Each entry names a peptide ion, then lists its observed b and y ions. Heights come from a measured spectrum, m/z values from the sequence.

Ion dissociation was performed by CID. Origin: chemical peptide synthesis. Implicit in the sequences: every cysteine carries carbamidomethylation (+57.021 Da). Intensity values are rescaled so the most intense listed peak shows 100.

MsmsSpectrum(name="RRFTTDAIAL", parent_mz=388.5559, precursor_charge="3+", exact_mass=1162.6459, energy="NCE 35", mz_array=[132.1019, 157.1084, 203.1390, 281.1664, 313.2095, 316.2231, 331.6903, 389.2037, 424.7223, 460.2779, 481.2643, 502.2871, 504.2797, 516.7829, 561.3256, 603.3348, 662.3733, 704.3825, 777.4002, 848.4373], intensity_array=[8, 1, 6, 1, 1, 1, 3, 1, 1, 1, 26, 1, 1, 100, 1, 1, 1, 1, 1, 1], assignment=["y1", "b2++", "y2", "b4++", "b2", "y3", "b5++", "b6++", "b7++", "b3", "b8++", "y5", "y9++", "b9++", "b4", "y6", "b5", "y7", "b6", "b7"])

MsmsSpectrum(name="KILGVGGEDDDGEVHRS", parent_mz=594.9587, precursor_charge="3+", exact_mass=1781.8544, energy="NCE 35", mz_array=[178.1388, 200.1086, 242.1863, 249.6428, 256.1837, 262.1510, 313.2052, 314.1641, 342.6748, 355.2704, 377.7265, 399.2099, 400.1883, 412.2918, 457.7018, 492.7535, 498.2783, 511.3603, 515.2152, 568.3817, 608.2473, 625.4032, 627.3209, 636.7580, 643.2990, 684.3423, 686.2922, 714.8029, 754.4457, 761.3626, 771.3450, 799.3693, 827.8870, 869.4727, 914.3962, 984.4996, 1029.4232, 1099.5266, 1156.5481, 1158.4658, 1215.4873, 1272.5087, 1285.5907, 1371.5771, 1384.6591, 1428.5986], intensity_array=[1, 3, 5, 8, 1, 11, 1, 1, 33, 8, 1, 38, 30, 4, 14, 2, 33, 21, 13, 6, 8, 2, 11, 29, 9, 19, 9, 59, 8, 13, 84, 9, 100, 8, 7, 13, 4, 14, 2, 2, 2, 3, 6, 1, 1, 1], assignment=["b3++", "y3++", "b2", "y4++", "b5++", "y2", "b7++", "y5++", "y6++", "b3", "b8++", "y3", "y7++", "b4", "y8++", "b10++", "y4", "b5", "y9++", "b6", "y11++", "b7", "y5", "y12++", "b13++", "y6", "y13++", "y14++", "b8", "b15++", "y15++", "y7", "y16++", "b9", "y8", "b10", "y9", "b11", "b12", "y10", "y11", "y12", "b13", "y13", "b14", "y14"])

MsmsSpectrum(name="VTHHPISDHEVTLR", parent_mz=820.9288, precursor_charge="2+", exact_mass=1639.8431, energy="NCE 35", mz_array=[338.1823, 389.2507, 435.2274, 475.2412, 478.7434, 488.3191, 535.2855, 572.2939, 577.2729, 583.8118, 617.3617, 652.3413, 685.3780, 720.8707, 733.8730, 754.4206, 771.3946, 772.4100, 869.4476, 887.4370, 956.4796, 1024.4958, 1069.5636, 1153.5385, 1166.6165, 1252.6069, 1303.6753, 1353.6545, 1466.7386], intensity_array=[6, 1, 1, 16, 1, 4, 1, 1, 1, 4, 1, 16, 1, 15, 1, 20, 4, 5, 3, 11, 4, 1, 3, 3, 100, 2, 10, 1, 1], assignment=["b3", "y3", "y7++", "b4", "y8++", "y4", "y9++", "b5", "b10++", "y10++", "y5", "y11++", "b6", "y12++", "b13++", "y6", "y13++", "b7", "y7", "b8", "y8", "b9", "y9", "b10", "y10", "b11", "y11", "b12", "b13"])